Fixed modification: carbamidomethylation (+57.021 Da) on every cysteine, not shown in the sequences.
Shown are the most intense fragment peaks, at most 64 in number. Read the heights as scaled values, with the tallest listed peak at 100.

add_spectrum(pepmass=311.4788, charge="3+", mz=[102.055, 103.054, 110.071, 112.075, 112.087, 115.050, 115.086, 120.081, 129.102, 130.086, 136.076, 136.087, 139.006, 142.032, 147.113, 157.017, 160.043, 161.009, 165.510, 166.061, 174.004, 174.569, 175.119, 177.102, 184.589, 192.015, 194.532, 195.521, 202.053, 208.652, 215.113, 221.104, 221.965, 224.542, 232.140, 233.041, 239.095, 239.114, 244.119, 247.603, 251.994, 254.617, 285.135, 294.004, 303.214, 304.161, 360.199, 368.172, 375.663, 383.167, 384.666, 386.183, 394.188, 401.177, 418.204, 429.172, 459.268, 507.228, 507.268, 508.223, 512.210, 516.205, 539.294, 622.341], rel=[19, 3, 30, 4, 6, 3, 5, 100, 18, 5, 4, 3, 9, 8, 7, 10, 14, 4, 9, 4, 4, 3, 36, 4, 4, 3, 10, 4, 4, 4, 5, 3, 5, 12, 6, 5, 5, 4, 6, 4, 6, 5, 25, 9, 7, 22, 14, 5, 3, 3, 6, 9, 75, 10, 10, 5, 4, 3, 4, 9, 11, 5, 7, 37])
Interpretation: FHTENER, 90%
Monoisotopic mass: 931.4148 Da | Precursor neutral mass: 931.415 Da
Peak identities: 175.119 -> y(1), 304.161 -> y(2), 418.204 -> y(3), 285.135 -> b(2), 386.183 -> b(3), 401.177 -> y(3)-NH3, 384.666 -> y(6)-NH3 2+, 368.172 -> b(3)-H2O, 184.589 -> b(3)-H2O 2+, 102.055 -> E immonium, 110.071 -> H immonium, 112.087 -> R-NH3 immonium, 120.081 -> F immonium

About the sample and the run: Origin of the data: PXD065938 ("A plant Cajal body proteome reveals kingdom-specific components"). Sample from Nicotiana benthamiana. Conditions of this sample: material: leaf nuclear fractions and isolated Cajal bodies; extract: fluorescence-activated sorted nuclei and particles, crosslink reversed; method: label-free, Orbitrap Exploris 480, top20 HCD; pooled peak list. The protease here was trypsin. The peak lists were processed by MaxQuant, which moves fragments of known charge to their 1+ m/z.